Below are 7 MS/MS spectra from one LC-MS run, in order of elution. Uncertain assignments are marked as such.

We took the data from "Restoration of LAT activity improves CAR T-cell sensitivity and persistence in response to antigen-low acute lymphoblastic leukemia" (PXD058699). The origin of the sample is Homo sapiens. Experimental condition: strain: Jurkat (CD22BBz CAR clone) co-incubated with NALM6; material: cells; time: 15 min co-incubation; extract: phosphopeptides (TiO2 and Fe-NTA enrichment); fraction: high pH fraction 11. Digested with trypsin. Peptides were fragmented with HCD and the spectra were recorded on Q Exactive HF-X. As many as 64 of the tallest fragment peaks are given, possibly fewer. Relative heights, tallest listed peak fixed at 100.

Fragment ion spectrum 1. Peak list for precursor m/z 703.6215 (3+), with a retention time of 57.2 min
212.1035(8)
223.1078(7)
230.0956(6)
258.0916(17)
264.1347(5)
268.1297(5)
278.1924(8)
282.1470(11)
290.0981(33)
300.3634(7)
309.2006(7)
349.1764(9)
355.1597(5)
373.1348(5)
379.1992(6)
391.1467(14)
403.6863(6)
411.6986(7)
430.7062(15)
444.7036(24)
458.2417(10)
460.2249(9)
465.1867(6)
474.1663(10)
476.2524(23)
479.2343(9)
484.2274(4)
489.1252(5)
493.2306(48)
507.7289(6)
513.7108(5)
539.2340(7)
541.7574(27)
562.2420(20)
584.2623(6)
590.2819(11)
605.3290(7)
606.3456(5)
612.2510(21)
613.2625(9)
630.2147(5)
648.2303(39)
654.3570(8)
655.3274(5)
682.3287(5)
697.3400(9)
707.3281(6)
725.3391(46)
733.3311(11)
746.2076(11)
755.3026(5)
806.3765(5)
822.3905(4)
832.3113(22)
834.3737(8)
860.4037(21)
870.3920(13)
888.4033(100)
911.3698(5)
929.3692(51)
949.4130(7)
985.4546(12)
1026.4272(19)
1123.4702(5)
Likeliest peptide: SYSHHLYPPPPSPC(cam)TDSS(ph) (0.75); alternatively SYSHHLYPPPPSPC(cam)TDS(ph)S (0.20)
The peaks do not settle the modification site.
Neutral mass: 2107.843 Da
Ions assigned (best match):
212.1035(8) [unknown]
223.1078(7) [a2]
230.0956(6) [internal-PC(cam)-28]
258.0916(17) [internal-PC(cam)]
264.1347(5) [internal-PPS-18]
268.1297(5) [unknown]
278.1924(8) [unknown]
282.1470(11) [internal-PPS]
290.0981(33) [y3-98]
300.3634(7) [unknown]
309.2006(7) [unknown]
349.1764(9) [unknown]
355.1597(5) [unknown]
373.1348(5) [unknown]
379.1992(6) [internal-PPPS]
391.1467(14) [y4-98]
403.6863(6) [unknown]
411.6986(7) [unknown]
430.7062(15) [unknown]
444.7036(24) [b7(2+)]
458.2417(10) [unknown]
460.2249(9) [unknown]
465.1867(6) [unknown]
474.1663(10) [internal-PC(cam)TD]
476.2524(23) [internal-PPPPS]
479.2343(9) [unknown]
484.2274(4) [b8-18(2+)]
489.1252(5) [y4]
493.2306(48) [b8(2+)]
507.7289(6) [unknown]
513.7108(5) [unknown]
539.2340(7) [unknown]
541.7574(27) [b9(2+)]
562.2420(20) [unknown]
584.2623(6) [a5]
590.2819(11) [b10(2+)]
605.3290(7) [unknown]
606.3456(5) [unknown]
612.2510(21) [b5]
613.2625(9) [unknown]
630.2147(5) [unknown]
648.2303(39) [y6-98]
654.3570(8) [unknown]
655.3274(5) [unknown]
682.3287(5) [b12(2+)]
697.3400(9) [a6]
707.3281(6) [b6-18]
725.3391(46) [b6]
733.3311(11) [unknown]
746.2076(11) [y6]
755.3026(5) [unknown]
806.3765(5) [unknown]
822.3905(4) [unknown]
832.3113(22) [y8-98]
834.3737(8) [unknown]
860.4037(21) [a7]
870.3920(13) [b7-18]
888.4033(100) [b7]
911.3698(5) [unknown]
929.3692(51) [y9-98]
949.4130(7) [unknown]
985.4546(12) [b8]
1026.4272(19) [y10-98]
1123.4702(5) [y11-98]

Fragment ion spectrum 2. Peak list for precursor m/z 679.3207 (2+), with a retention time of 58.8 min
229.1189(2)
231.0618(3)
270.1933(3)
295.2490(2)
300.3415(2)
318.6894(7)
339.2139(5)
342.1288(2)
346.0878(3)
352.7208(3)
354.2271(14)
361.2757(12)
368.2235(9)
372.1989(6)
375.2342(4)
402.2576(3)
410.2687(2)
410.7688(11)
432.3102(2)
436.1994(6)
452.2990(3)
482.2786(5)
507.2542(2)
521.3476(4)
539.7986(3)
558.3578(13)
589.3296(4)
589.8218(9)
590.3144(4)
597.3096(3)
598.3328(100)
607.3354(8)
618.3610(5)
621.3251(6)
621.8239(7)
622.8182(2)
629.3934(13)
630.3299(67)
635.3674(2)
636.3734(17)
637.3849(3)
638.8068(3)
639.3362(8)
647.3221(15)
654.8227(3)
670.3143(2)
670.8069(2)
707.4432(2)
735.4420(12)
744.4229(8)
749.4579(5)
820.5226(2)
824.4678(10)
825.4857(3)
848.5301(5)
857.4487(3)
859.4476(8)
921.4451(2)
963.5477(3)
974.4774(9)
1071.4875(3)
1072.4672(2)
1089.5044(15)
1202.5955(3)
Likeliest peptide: RIS(ph)LSGLDNM(ox)R (0.90)
Modified residues: phosphorylation on S3 and oxidation on M10 | Molecular formula: C51H93N18O21PS | Calculated mass: 1356.6221 Da | Share of listed intensity explained: 24% | Bonds covered: 3 of 10 | Neutral mass: 1356.627 Da | Order not shown by the fragments: R1-I2, L4-D8, N9-R11
Ions assigned:
229.1189(2) [unknown]
231.0618(3) [unknown]
270.1933(3) [b2]
295.2490(2) [unknown]
300.3415(2) [unknown]
318.6894(7) [unknown]
339.2139(5) [b3-98]
342.1288(2) [unknown]
346.0878(3) [unknown]
352.7208(3) [unknown]
354.2271(14) [unknown]
361.2757(12) [unknown]
368.2235(9) [unknown]
372.1989(6) [y3-64]
375.2342(4) [unknown]
402.2576(3) [unknown]
410.2687(2) [unknown]
410.7688(11) [unknown]
432.3102(2) [unknown]
436.1994(6) [y3]
452.2990(3) [b4-98]
482.2786(5) [unknown]
507.2542(2) [unknown]
521.3476(4) [unknown]
539.7986(3) [unknown]
558.3578(13) [unknown]
589.3296(4) [unknown]
589.8218(9) [unknown]
590.3144(4) [unknown]
597.3096(3) [unknown]
598.3328(100) [unknown]
607.3354(8) [unknown]
618.3610(5) [unknown]
621.3251(6) [unknown]
621.8239(7) [unknown]
622.8182(2) [unknown]
629.3934(13) [unknown]
630.3299(67) [p-98(2+)]
635.3674(2) [unknown]
636.3734(17) [unknown]
637.3849(3) [unknown]
638.8068(3) [unknown]
639.3362(8) [unknown]
647.3221(15) [p-64(2+)]
654.8227(3) [unknown]
670.3143(2) [p-18(2+)]
670.8069(2) [p-17(2+)]
707.4432(2) [unknown]
735.4420(12) [unknown]
744.4229(8) [unknown]
749.4579(5) [unknown]
820.5226(2) [unknown]
824.4678(10) [b8-98]
825.4857(3) [unknown]
848.5301(5) [unknown]
857.4487(3) [y8-64]
859.4476(8) [unknown]
921.4451(2) [y8]
963.5477(3) [unknown]
974.4774(9) [unknown]
1071.4875(3) [unknown]
1072.4672(2) [unknown]
1089.5044(15) [unknown]
1202.5955(3) [unknown]

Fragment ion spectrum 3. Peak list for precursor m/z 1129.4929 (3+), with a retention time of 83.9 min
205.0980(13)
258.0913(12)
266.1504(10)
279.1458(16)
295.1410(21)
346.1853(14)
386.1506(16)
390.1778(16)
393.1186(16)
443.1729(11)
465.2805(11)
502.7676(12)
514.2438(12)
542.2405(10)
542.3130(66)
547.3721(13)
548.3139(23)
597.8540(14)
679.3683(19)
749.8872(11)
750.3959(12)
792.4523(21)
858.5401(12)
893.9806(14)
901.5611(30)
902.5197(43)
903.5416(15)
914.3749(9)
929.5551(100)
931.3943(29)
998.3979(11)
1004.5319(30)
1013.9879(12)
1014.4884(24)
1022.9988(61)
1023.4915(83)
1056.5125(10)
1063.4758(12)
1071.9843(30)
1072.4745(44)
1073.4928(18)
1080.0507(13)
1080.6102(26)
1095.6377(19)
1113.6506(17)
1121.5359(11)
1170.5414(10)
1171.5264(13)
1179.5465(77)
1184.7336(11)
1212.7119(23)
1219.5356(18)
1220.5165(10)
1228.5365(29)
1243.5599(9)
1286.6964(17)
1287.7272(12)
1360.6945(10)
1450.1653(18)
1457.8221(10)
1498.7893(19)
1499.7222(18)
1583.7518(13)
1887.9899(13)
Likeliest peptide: FGGQPC(cam)QGVPGSAPC(cam)GQAGDTWS(ph)PDLHPVGGGR (0.85)
Modified residues: carbamidomethylation on C6, carbamidomethylation on C15 and phosphorylation on S23 | Molecular formula: C140H209N44O49PS2 | Calculated mass: 3385.4394 Da | Share of listed intensity explained: 33% | Bonds covered: 10 of 32 | Neutral mass: 3385.457 Da | Order not shown by the fragments: F1-G2, G3-Q4, P5-V9, P10-A13, P14-W22, P24-D25, P28-V29, G30-R33
Ions assigned:
205.0980(13) [b2]
258.0913(12) [unknown]
266.1504(10) [unknown]
279.1458(16) [unknown]
295.1410(21) [unknown]
346.1853(14) [y4]
386.1506(16) [internal-QPC(cam)]
390.1778(16) [b4]
393.1186(16) [unknown]
443.1729(11) [internal-GQPC(cam)]
465.2805(11) [unknown]
502.7676(12) [y10(2+)]
514.2438(12) [unknown]
542.2405(10) [internal-PC(cam)QGV]
542.3130(66) [y6]
547.3721(13) [unknown]
548.3139(23) [unknown]
597.8540(14) [unknown]
679.3683(19) [y7]
749.8872(11) [unknown]
750.3959(12) [unknown]
792.4523(21) [y8]
858.5401(12) [unknown]
893.9806(14) [unknown]
901.5611(30) [unknown]
902.5197(43) [unknown]
903.5416(15) [unknown]
914.3749(9) [b9-17]
929.5551(100) [unknown]
931.3943(29) [unknown]
998.3979(11) [unknown]
1004.5319(30) [y10]
1013.9879(12) [unknown]
1014.4884(24) [unknown]
1022.9988(61) [unknown]
1023.4915(83) [unknown]
1056.5125(10) [unknown]
1063.4758(12) [unknown]
1071.9843(30) [unknown]
1072.4745(44) [y20(2+)]
1073.4928(18) [unknown]
1080.0507(13) [unknown]
1080.6102(26) [unknown]
1095.6377(19) [unknown]
1113.6506(17) [unknown]
1121.5359(11) [unknown]
1170.5414(10) [unknown]
1171.5264(13) [y11]
1179.5465(77) [y24-98(2+)]
1184.7336(11) [unknown]
1212.7119(23) [unknown]
1219.5356(18) [y24-18(2+)]
1220.5165(10) [unknown]
1228.5365(29) [y24(2+)]
1243.5599(9) [b13]
1286.6964(17) [unknown]
1287.7272(12) [unknown]
1360.6945(10) [y13-98]
1450.1653(18) [y29-98(2+)]
1457.8221(10) [unknown]
1498.7893(19) [unknown]
1499.7222(18) [unknown]
1583.7518(13) [unknown]
1887.9899(13) [unknown]

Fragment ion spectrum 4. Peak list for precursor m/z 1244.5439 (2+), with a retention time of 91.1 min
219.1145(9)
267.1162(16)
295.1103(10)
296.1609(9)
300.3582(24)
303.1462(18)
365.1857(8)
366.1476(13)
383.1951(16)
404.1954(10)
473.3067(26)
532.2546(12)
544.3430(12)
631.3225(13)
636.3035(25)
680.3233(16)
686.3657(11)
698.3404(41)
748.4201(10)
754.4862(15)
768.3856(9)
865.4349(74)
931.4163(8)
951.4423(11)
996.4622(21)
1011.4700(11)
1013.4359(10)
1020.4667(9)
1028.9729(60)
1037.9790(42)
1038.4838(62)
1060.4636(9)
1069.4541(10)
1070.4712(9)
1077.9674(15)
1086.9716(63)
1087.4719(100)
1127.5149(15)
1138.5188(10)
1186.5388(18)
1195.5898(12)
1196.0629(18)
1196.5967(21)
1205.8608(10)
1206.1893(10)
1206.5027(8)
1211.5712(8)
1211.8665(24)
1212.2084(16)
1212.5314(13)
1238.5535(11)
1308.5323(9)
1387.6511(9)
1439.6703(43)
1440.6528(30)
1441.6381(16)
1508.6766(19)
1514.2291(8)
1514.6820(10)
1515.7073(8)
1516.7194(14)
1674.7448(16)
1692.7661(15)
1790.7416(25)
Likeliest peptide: LSDPPTSPSS(ph)PSQMMPHVQTHF (0.90); alternatively LSDPPTSPS(ph)SPSQMMPHVQTHF (0.05)
The peaks do not settle the modification site.
Modified residues: phosphorylation on S10 | Molecular formula: C104H159N28O37PS2 | Calculated mass: 2487.0600 Da | Share of listed intensity explained: 51% | Bonds covered: 10 of 21 | Neutral mass: 2487.073 Da | Order not shown by the fragments: L1-D3, P4-S7, P8-S10, P11-Q13, H21-F22
Ions assigned (best match):
219.1145(9) [unknown]
267.1162(16) [unknown]
295.1103(10) [unknown]
296.1609(9) [internal-PPT]
300.3582(24) [unknown]
303.1462(18) [y2]
365.1857(8) [unknown]
366.1476(13) [unknown]
383.1951(16) [internal-PPTS]
404.1954(10) [y3]
473.3067(26) [unknown]
532.2546(12) [y4]
544.3430(12) [unknown]
631.3225(13) [y5]
636.3035(25) [unknown]
680.3233(16) [b7-18]
686.3657(11) [unknown]
698.3404(41) [b7]
748.4201(10) [unknown]
754.4862(15) [unknown]
768.3856(9) [y6]
865.4349(74) [y7]
931.4163(8) [unknown]
951.4423(11) [b10-98]
996.4622(21) [unknown]
1011.4700(11) [unknown]
1013.4359(10) [unknown]
1020.4667(9) [unknown]
1028.9729(60) [unknown]
1037.9790(42) [y19-98(2+)]
1038.4838(62) [y19-98(2+) iso1]
1060.4636(9) [unknown]
1069.4541(10) [unknown]
1070.4712(9) [unknown]
1077.9674(15) [y19-18(2+)]
1086.9716(63) [y19(2+)]
1087.4719(100) [y19(2+) iso1]
1127.5149(15) [y9]
1138.5188(10) [unknown]
1186.5388(18) [unknown]
1195.5898(12) [unknown]
1196.0629(18) [unknown]
1196.5967(21) [unknown]
1205.8608(10) [unknown]
1206.1893(10) [unknown]
1206.5027(8) [unknown]
1211.5712(8) [unknown]
1211.8665(24) [unknown]
1212.2084(16) [unknown]
1212.5314(13) [unknown]
1238.5535(11) [y10-17]
1308.5323(9) [unknown]
1387.6511(9) [unknown]
1439.6703(43) [y12]
1440.6528(30) [unknown]
1441.6381(16) [unknown]
1508.6766(19) [y13-98]
1514.2291(8) [unknown]
1514.6820(10) [unknown]
1515.7073(8) [unknown]
1516.7194(14) [unknown]
1674.7448(16) [unknown]
1692.7661(15) [y15-98]
1790.7416(25) [y15]

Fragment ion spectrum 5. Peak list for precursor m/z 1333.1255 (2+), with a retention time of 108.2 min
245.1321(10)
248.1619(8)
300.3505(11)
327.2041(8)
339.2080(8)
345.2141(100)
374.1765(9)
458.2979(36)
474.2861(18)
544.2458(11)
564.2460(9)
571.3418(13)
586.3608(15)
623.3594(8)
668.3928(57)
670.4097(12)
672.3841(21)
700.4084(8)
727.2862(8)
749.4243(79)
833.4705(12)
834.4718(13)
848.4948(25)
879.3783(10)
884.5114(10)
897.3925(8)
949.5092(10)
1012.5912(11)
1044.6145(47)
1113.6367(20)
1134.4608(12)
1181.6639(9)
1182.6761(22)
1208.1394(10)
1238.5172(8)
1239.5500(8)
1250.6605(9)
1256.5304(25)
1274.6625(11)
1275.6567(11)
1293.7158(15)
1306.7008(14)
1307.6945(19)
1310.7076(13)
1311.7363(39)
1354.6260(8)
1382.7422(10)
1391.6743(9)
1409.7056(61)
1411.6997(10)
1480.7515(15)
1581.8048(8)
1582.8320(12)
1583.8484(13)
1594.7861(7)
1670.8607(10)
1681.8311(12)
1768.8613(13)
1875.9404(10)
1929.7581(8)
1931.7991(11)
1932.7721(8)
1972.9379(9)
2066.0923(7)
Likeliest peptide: LMETSMGFSSNAPTS(ph)PVVYQLPTK (0.98)
Modified residues: phosphorylation on S15 | Molecular formula: C114H182N27O40PS2 | Calculated mass: 2664.2216 Da | Share of listed intensity explained: 56% | Bonds covered: 15 of 23 | Neutral mass: 2664.236 Da | Order not shown by the fragments: L1-M2, T4-M6, G7-F8, P13-S15, P16-V17, T23-K24
Ions assigned:
245.1321(10) [b2]
248.1619(8) [y2]
300.3505(11) [unknown]
327.2041(8) [y3-18]
339.2080(8) [unknown]
345.2141(100) [y3]
374.1765(9) [b3]
458.2979(36) [y4]
474.2861(18) [unknown]
544.2458(11) [b5-18]
564.2460(9) [unknown]
571.3418(13) [unknown]
586.3608(15) [y5]
623.3594(8) [unknown]
668.3928(57) [unknown]
670.4097(12) [unknown]
672.3841(21) [unknown]
700.4084(8) [internal-PVVYQL]
727.2862(8) [unknown]
749.4243(79) [y6]
833.4705(12) [unknown]
834.4718(13) [unknown]
848.4948(25) [y7]
879.3783(10) [b8-18]
884.5114(10) [unknown]
897.3925(8) [b8]
949.5092(10) [unknown]
1012.5912(11) [unknown]
1044.6145(47) [y9]
1113.6367(20) [y10-98]
1134.4608(12) [unknown]
1181.6639(9) [unknown]
1182.6761(22) [unknown]
1208.1394(10) [unknown]
1238.5172(8) [b12-18]
1239.5500(8) [unknown]
1250.6605(9) [unknown]
1256.5304(25) [b12]
1274.6625(11) [unknown]
1275.6567(11) [unknown]
1293.7158(15) [unknown]
1306.7008(14) [unknown]
1307.6945(19) [unknown]
1310.7076(13) [unknown]
1311.7363(39) [y12-98]
1354.6260(8) [unknown]
1382.7422(10) [unknown]
1391.6743(9) [unknown]
1409.7056(61) [y12]
1411.6997(10) [unknown]
1480.7515(15) [y13]
1581.8048(8) [unknown]
1582.8320(12) [unknown]
1583.8484(13) [y15-98]
1594.7861(7) [y14]
1670.8607(10) [y16-98]
1681.8311(12) [y15]
1768.8613(13) [y16]
1875.9404(10) [unknown]
1929.7581(8) [unknown]
1931.7991(11) [unknown]
1932.7721(8) [unknown]
1972.9379(9) [y18]
2066.0923(7) [unknown]

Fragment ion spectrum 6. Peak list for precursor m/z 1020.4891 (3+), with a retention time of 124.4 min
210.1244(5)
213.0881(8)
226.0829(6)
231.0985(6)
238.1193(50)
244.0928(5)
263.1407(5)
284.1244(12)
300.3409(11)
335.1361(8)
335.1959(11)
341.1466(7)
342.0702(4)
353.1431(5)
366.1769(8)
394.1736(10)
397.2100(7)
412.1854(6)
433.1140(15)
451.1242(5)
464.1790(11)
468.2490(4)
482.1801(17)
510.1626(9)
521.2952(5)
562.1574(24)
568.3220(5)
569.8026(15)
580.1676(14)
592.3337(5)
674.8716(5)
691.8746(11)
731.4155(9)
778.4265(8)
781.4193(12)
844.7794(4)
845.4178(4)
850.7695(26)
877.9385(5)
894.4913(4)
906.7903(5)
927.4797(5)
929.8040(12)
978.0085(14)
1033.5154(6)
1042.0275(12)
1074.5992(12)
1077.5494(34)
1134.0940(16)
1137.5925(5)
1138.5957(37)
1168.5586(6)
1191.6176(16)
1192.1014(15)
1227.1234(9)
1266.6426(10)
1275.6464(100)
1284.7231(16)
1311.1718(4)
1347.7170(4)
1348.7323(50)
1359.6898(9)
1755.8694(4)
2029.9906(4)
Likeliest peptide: SSS(ph)PAPADIAQTVQEDLRTFSWASVTSK (0.60); alternatively S(ph)SSPAPADIAQTVQEDLRTFSWASVTSK (0.25); alternatively SS(ph)SPAPADIAQTVQEDLRTFSWASVTSK (0.15)
The peaks do not settle the modification site.
Neutral mass: 3058.445 Da
Ions assigned (best match):
210.1244(5) [unknown]
213.0881(8) [unknown]
226.0829(6) [unknown]
231.0985(6) [unknown]
238.1193(50) [unknown]
244.0928(5) [b3-98]
263.1407(5) [unknown]
284.1244(12) [internal-PAD]
300.3409(11) [unknown]
335.1361(8) [unknown]
335.1959(11) [y3]
341.1466(7) [b4-98]
342.0702(4) [b3]
353.1431(5) [unknown]
366.1769(8) [unknown]
394.1736(10) [unknown]
397.2100(7) [internal-PADI]
412.1854(6) [b5-98]
433.1140(15) [unknown]
451.1242(5) [unknown]
464.1790(11) [unknown]
468.2490(4) [internal-PADIA]
482.1801(17) [unknown]
510.1626(9) [b5]
521.2952(5) [y5]
562.1574(24) [unknown]
568.3220(5) [unknown]
569.8026(15) [unknown]
580.1676(14) [unknown]
592.3337(5) [y6]
674.8716(5) [unknown]
691.8746(11) [y12(2+)]
731.4155(9) [unknown]
778.4265(8) [unknown]
781.4193(12) [unknown]
844.7794(4) [unknown]
845.4178(4) [unknown]
850.7695(26) [unknown]
877.9385(5) [y15(2+)]
894.4913(4) [unknown]
906.7903(5) [unknown]
927.4797(5) [y16(2+)]
929.8040(12) [unknown]
978.0085(14) [y17(2+)]
1033.5154(6) [y18-17(2+)]
1042.0275(12) [y18(2+)]
1074.5992(12) [unknown]
1077.5494(34) [y19(2+)]
1134.0940(16) [y20(2+)]
1137.5925(5) [unknown]
1138.5957(37) [unknown]
1168.5586(6) [unknown]
1191.6176(16) [y21(2+)]
1192.1014(15) [unknown]
1227.1234(9) [y22(2+)]
1266.6426(10) [y23-18(2+)]
1275.6464(100) [y23(2+)]
1284.7231(16) [unknown]
1311.1718(4) [y24(2+)]
1347.7170(4) [unknown]
1348.7323(50) [unknown]
1359.6898(9) [y25(2+)]
1755.8694(4) [unknown]
2029.9906(4) [unknown]

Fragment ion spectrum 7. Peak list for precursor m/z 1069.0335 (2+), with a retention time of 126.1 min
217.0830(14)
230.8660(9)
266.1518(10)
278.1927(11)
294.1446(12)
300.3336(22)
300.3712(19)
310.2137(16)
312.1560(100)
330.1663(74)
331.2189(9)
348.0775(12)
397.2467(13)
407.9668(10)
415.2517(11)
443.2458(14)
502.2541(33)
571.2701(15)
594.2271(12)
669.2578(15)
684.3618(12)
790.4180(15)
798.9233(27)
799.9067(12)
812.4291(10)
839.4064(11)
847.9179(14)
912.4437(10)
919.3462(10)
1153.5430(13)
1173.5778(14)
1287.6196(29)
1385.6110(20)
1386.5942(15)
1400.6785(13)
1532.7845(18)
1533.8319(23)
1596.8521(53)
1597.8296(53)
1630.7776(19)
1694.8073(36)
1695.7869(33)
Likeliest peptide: ESLLPVINTM(ox)LQLS(ph)PEEK (0.99)
Modified residues: oxidation on M10 and phosphorylation on S14 | Molecular formula: C90H154N21O34PS | Calculated mass: 2136.0425 Da | Share of listed intensity explained: 57% | Bonds covered: 6 of 17 | Neutral mass: 2136.052 Da | Order not shown by the fragments: E1-S2, P5-I7, N8-L13, P15-K18
Ions assigned:
217.0830(14) [b2]
230.8660(9) [unknown]
266.1518(10) [unknown]
278.1927(11) [unknown]
294.1446(12) [unknown]
300.3336(22) [unknown]
300.3712(19) [unknown]
310.2137(16) [internal-LPV]
312.1560(100) [b3-18]
330.1663(74) [b3]
331.2189(9) [unknown]
348.0775(12) [unknown]
397.2467(13) [unknown]
407.9668(10) [unknown]
415.2517(11) [unknown]
443.2458(14) [b4]
502.2541(33) [y4]
571.2701(15) [y5-98]
594.2271(12) [unknown]
669.2578(15) [y5]
684.3618(12) [y6-98]
790.4180(15) [unknown]
798.9233(27) [y14-98(2+)]
799.9067(12) [unknown]
812.4291(10) [y7-98]
839.4064(11) [y14-17(2+)]
847.9179(14) [y14(2+)]
912.4437(10) [unknown]
919.3462(10) [unknown]
1153.5430(13) [unknown]
1173.5778(14) [y10-98]
1287.6196(29) [y11-98]
1385.6110(20) [y11]
1386.5942(15) [unknown]
1400.6785(13) [unknown]
1532.7845(18) [unknown]
1533.8319(23) [unknown]
1596.8521(53) [y14-98]
1597.8296(53) [unknown]
1630.7776(19) [unknown]
1694.8073(36) [y14]
1695.7869(33) [unknown]